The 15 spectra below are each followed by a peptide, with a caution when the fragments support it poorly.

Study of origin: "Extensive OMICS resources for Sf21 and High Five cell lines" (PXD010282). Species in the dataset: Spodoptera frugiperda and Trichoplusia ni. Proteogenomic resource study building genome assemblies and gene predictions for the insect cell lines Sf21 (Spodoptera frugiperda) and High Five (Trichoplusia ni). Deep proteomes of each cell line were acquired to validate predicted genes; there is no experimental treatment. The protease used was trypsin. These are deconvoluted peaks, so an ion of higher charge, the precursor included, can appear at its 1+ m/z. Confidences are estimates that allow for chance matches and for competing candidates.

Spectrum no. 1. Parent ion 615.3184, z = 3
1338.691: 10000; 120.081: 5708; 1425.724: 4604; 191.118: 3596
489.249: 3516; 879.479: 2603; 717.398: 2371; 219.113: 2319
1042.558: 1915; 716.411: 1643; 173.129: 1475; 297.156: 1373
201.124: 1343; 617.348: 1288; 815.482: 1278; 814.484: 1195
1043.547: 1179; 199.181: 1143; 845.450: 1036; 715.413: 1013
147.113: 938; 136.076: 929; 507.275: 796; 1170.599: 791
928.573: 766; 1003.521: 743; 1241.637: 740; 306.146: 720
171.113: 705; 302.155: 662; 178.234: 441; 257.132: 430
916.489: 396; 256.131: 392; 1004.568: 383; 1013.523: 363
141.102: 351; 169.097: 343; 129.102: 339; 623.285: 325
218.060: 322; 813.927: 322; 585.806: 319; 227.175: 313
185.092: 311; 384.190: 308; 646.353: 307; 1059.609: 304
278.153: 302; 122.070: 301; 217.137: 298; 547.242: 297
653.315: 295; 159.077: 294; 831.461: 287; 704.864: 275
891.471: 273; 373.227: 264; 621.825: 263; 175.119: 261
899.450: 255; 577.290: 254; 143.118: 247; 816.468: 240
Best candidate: FASLSPAQYYVKPNMK
Chance of being right: 99%
Modified residues: none
Chemical formula: C86H130N20O23S
Neutral mass: 1842.933 Da
Peak annotations: 120.081 imm(F); 129.102 y1-H2O; 136.076 imm(Y); 141.102 internal PA-CO; 147.113 y1; 159.077 internal AS; 169.097 internal PA; 173.129 internal SL-CO; 185.092 internal SP; 191.118 a2; 201.124 internal SL; 219.113 b2; 256.131 internal SPA; 278.153 y2; 297.156 internal PAQ; 306.146 b3; 384.190 internal SPAQ; 489.249 y4; 577.290 y9-NH3^2; 585.806 y9^2; 617.348 y5; 623.285 internal PAQYY; 716.411 y6; 879.479 y7; 1170.599 y9; 1241.637 y10; 1338.691 y11; 1425.724 y12

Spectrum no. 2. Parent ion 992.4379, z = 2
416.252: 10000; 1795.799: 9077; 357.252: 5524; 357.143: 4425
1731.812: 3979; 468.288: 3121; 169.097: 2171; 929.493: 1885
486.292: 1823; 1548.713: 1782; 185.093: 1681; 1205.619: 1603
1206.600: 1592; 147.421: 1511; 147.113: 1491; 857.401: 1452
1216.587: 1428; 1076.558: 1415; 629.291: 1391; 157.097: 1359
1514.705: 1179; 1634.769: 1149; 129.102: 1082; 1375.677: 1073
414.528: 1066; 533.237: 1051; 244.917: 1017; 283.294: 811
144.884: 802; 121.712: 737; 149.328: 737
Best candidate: GMPSGDSM[+15.9949]EFNTLDEPIK
Chance of being right: 75%
Runners-up: GM[+15.9949]PSGDSMEFNTLDEPIK (prob. 15%)
Same sequence; the site is what is uncertain.
Neutral mass: 1982.861 Da
Peak annotations (best match): 129.102 y1-H2O; 147.113 y1; 357.143 internal PSGD; 357.252 y3; 468.288 y4-H2O; 486.292 y4; 929.493 y8; 1076.558 y9; 1205.619 y10; 1375.677 y12-CH4SO; 1731.812 y16-CH4SO; 1795.799 y16

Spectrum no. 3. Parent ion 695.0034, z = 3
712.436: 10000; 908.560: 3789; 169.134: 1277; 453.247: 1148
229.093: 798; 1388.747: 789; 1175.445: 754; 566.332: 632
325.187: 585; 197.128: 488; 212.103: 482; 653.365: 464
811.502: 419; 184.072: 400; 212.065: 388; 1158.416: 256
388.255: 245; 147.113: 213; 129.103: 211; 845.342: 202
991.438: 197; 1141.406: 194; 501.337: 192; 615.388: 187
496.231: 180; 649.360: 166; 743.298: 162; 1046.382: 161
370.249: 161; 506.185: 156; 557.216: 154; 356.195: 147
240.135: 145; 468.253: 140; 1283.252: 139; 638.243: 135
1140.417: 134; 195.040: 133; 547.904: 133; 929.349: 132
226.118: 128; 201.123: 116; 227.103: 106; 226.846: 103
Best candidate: NNEDDKENSEPVPNIQIK
Chance of being right: 99%
Modified residues: none
Chemical formula: C86H139N25O35
Neutral mass: 2081.988 Da
Peak annotations: 129.103 y1-H2O; 147.113 y1; 169.134 internal PV-CO; 197.128 internal PV; 212.065 b2-NH3; 212.103 internal PN; 227.103 internal EP; 229.093 b2; 325.187 internal PNI; 356.195 internal NIQ; 388.255 y3; 453.247 internal PNIQ; 501.337 y4; 566.332 internal PNIQI; 615.388 y5; 712.436 y6; 811.502 y7; 845.342 b7; 908.560 y8; 1158.416 b10-NH3; 1175.445 b10

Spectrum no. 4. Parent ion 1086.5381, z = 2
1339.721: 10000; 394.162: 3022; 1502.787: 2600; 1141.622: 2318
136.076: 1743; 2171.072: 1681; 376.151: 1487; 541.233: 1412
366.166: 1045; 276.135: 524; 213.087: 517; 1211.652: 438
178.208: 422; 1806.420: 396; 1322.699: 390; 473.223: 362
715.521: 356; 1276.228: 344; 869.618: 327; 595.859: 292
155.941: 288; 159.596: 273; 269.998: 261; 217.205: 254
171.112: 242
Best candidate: [-17.0265]-QYTFFPYGEGPRIC[+57.0215]IGKR
Chance of being right: 60%
Runners-up: something unlisted (prob. 40%)
Neutral mass: 2171.062 Da
Peak annotations: 136.076 imm(Y); 376.151 b3; 1502.787 y13

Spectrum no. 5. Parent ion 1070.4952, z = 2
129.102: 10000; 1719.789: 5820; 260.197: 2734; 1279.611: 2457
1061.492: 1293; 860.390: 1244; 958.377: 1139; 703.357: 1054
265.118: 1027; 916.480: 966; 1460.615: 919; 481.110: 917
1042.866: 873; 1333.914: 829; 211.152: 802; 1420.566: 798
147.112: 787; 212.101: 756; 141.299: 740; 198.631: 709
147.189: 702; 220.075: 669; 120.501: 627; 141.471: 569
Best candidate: EYKPNNDDTFNVNVDDIK
Chance of being right: 90%
Modified residues: none
Chemical formula: C92H138N24O35
Neutral mass: 2138.976 Da
Peak annotations: 129.102 y1-H2O; 147.112 y1; 212.101 internal PN; 260.197 y2; 265.118 a2; 703.357 y6; 860.390 y15^2; 916.480 y8; 958.377 b8-H2O; 1061.492 precursor-H2O^2; 1279.611 y11; 1719.789 y15

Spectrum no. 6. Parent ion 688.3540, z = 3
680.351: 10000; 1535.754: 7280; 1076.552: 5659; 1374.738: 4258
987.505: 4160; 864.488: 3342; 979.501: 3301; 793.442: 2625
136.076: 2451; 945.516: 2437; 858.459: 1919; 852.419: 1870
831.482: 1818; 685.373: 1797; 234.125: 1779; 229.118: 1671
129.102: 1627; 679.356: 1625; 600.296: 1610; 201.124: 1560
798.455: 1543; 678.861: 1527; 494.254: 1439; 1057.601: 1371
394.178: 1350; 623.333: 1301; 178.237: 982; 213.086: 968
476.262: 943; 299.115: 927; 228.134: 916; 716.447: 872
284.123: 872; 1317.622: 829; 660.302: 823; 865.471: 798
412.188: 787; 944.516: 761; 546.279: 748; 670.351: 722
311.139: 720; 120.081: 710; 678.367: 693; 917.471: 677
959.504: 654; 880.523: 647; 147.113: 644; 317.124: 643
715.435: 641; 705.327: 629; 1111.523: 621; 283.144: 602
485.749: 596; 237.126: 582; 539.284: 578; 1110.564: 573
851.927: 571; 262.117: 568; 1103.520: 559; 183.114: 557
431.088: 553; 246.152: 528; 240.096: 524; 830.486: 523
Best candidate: NFQRPSKEPDALGFGFPR
Chance of being right: 99%
Modified residues: none
Chemical formula: C94H139N27O26
Neutral mass: 2062.040 Da
Peak annotations: 120.081 imm(F); 213.086 internal PD; 234.125 a2; 262.117 b2; 284.123 internal PDA; 476.262 y4; 485.749 b8-NH3^2; 494.254 b8^2; 539.284 internal PSKEP; 546.279 b4; 600.296 b10^2; 623.333 y5; 680.351 y6; 793.442 y7; 858.459 b7; 864.488 y8; 959.504 a8; 979.501 y9; 987.505 b8; 1076.552 y10

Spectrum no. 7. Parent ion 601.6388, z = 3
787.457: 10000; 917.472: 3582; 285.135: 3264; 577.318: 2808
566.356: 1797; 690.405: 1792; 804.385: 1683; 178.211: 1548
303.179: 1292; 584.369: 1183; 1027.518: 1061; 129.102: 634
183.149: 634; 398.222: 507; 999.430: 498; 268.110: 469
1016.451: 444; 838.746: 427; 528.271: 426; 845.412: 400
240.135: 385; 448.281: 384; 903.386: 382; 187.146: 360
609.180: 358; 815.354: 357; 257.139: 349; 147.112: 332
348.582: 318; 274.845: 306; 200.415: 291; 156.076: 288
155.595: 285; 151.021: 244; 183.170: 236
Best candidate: ITEKDEEGNPIESTIK
Chance of being right: 90%
Modified residues: none
Chemical formula: C76H127N19O31
Neutral mass: 1801.895 Da
Peak annotations: 129.102 y1-H2O; 147.112 y1; 187.146 a2; 448.281 y4; 577.318 y5; 690.405 y6; 787.457 y7; 845.412 y15^2; 999.430 b9-NH3; 1016.451 b9

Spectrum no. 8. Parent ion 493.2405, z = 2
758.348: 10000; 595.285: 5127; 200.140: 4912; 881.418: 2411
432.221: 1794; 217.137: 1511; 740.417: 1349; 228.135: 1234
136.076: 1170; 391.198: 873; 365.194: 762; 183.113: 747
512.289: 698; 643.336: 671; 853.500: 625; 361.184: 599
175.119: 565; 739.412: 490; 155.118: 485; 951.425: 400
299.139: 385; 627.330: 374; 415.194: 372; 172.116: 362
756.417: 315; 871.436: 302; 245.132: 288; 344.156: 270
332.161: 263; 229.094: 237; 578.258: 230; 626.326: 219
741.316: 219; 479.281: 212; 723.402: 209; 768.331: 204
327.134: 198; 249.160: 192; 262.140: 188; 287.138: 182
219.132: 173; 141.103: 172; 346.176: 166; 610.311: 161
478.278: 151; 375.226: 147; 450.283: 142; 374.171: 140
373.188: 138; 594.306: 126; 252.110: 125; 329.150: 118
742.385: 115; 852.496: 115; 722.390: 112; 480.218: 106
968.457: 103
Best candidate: NLYYAGER
Chance of being right: 99%
Modified residues: none
Chemical formula: C44H64N12O14
Neutral mass: 984.466 Da
Peak annotations: 136.076 imm(Y); 175.119 y1; 200.140 a2; 228.135 b2; 287.138 y2-NH3; 299.139 internal YY-CO; 327.134 internal YY; 344.156 y3-NH3; 361.184 y3; 373.188 b3-H2O; 374.171 b3-NH3; 391.198 b3; 415.194 y4-NH3; 432.221 y4; 578.258 y5-NH3; 595.285 y5; 741.316 y6-NH3; 758.348 y6; 871.436 y7

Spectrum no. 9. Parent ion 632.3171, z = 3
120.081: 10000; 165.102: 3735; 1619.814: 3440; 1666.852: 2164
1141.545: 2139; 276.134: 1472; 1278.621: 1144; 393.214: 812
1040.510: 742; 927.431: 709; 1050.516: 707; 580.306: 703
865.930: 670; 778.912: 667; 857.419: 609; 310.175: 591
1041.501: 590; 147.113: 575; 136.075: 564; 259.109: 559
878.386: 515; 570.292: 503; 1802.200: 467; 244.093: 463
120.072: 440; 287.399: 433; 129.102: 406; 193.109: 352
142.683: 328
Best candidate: FQDILHTLNQDIM[+15.9949]YK
Chance of being right: 99%
Modified residues: oxidation on M13
Chemical formula: C85H131N21O26S
Neutral mass: 1893.929 Da
Peak annotations: 120.081 imm(F); 129.102 y1-H2O; 136.075 imm(Y); 147.113 y1; 244.093 internal QD; 259.109 b2-NH3; 276.134 b2; 310.175 y2; 393.214 y3-CH4SO; 570.292 y4; 865.930 b14-H2O^2; 927.431 y7; 1040.510 y8; 1141.545 y9; 1278.621 y10; 1619.814 y13

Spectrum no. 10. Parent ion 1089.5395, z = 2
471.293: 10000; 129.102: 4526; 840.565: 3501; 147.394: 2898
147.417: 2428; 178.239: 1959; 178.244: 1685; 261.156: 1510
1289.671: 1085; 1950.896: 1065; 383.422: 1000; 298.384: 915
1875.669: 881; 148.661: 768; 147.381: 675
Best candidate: GYKPANEEPSEYQTIPLNK
Chance of being right: 60%
Runners-up: something unlisted (prob. 40%)
Neutral mass: 2177.064 Da
Peak annotations: 129.102 y1-H2O; 261.156 y2; 471.293 y4; 1289.671 y11

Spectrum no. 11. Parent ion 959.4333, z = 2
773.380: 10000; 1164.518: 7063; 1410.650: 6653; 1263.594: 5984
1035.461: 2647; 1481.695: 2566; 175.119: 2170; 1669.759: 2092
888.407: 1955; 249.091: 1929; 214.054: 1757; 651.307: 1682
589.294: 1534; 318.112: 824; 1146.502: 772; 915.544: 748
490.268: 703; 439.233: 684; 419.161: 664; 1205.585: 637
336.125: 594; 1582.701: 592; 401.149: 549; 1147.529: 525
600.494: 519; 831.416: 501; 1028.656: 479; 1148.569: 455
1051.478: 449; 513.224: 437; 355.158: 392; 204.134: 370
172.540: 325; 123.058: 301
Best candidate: TM[+15.9949]STAFVEFDGPETVDR
Chance of being right: 99%
Modified residues: oxidation on M2
Chemical formula: C82H124N20O31S
Neutral mass: 1916.852 Da
Peak annotations: 175.119 y1; 249.091 b2; 318.112 b3-H2O; 336.125 b3; 419.161 b4-H2O; 490.268 y4; 773.380 y7; 888.407 y8; 1035.461 y9; 1146.502 y10-H2O; 1164.518 y10; 1263.594 y11; 1410.650 y12; 1481.695 y13; 1669.759 y15

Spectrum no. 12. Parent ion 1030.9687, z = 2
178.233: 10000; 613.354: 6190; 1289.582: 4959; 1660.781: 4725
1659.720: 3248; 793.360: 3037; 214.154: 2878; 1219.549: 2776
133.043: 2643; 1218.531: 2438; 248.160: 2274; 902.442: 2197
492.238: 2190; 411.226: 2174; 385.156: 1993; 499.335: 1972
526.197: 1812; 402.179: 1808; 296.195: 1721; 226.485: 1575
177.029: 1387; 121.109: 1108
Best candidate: QIC[+57.0215]PTTAAMFFSVDDETK
Chance of being right: 90%
Modified residues: carbamidomethylation on C3
Chemical formula: C89H137N21O31S2
Neutral mass: 2059.923 Da
Peak annotations: 133.043 imm(C(cam)); 214.154 a2; 248.160 y2; 385.156 b3-NH3; 402.179 b3; 492.238 y4; 793.360 y7; 1218.531 y10; 1289.582 y11

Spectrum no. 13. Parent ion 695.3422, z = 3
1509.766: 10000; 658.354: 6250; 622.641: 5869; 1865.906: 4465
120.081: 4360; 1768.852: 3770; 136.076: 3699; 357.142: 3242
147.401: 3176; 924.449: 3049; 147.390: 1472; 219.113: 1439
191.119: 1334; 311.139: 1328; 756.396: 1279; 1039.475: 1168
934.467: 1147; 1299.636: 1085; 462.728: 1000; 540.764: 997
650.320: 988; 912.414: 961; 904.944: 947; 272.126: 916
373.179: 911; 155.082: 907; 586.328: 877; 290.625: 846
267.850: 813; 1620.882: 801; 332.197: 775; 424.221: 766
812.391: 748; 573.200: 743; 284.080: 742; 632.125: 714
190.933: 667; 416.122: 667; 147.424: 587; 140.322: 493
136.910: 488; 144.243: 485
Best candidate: FAPGSDPLFIDHEPEREK
Chance of being right: 90%
Modified residues: none
Chemical formula: C94H138N24O30
Neutral mass: 2083.005 Da
Peak annotations: 120.081 imm(F); 155.082 internal PG; 191.119 a2; 219.113 b2; 357.142 internal PGSD; 462.728 y7^2; 586.328 internal PLFID; 622.641 y16^3; 650.320 y10^2; 658.354 y5; 904.944 b16^2; 924.449 y7; 1039.475 y8; 1299.636 y10; 1509.766 y12; 1768.852 y15; 1865.906 y16

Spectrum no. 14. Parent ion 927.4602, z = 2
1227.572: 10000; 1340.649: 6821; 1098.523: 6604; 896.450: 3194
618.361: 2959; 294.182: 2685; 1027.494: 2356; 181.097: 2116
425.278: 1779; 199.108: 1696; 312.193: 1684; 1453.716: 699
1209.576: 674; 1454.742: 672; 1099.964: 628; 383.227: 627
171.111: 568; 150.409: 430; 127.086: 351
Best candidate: AMPTLIEAMYDSSVAVR
Chance of being right: 90%
Modified residues: none
Chemical formula: C80H132N20O26S2
Neutral mass: 1852.906 Da
Peak annotations: 171.111 internal VA; 181.097 internal PT-H2O; 199.108 internal PT; 294.182 internal PTL-H2O; 312.193 internal PTL; 425.278 internal PTLI; 618.361 y6; 896.450 y8; 1027.494 y9; 1098.523 y10; 1209.576 y11-H2O; 1227.572 y11; 1340.649 y12; 1453.716 y13

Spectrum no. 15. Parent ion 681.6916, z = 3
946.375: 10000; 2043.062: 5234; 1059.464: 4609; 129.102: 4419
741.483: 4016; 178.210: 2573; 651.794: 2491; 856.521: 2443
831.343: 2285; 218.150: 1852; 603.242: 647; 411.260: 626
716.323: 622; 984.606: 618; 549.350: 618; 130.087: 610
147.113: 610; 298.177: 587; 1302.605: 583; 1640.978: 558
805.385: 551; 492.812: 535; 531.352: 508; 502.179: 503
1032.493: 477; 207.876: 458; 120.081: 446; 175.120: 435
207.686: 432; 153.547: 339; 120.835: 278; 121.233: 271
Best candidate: DRDDTIDDLKDPISLIAK
Chance of being right: 99%
Modified residues: none
Chemical formula: C87H147N23O33
Neutral mass: 2042.053 Da
Peak annotations: 129.102 y1-H2O; 130.087 y1-NH3; 147.113 y1; 218.150 y2; 298.177 internal PIS; 411.260 internal PISL; 492.812 y9^2; 531.352 y5; 549.350 y10^2; 603.242 b5; 651.794 b11^2; 716.323 b6; 741.483 y7; 831.343 b7; 856.521 y8; 946.375 b8; 984.606 y9; 1059.464 b9; 1302.605 b11; 2043.062 precursor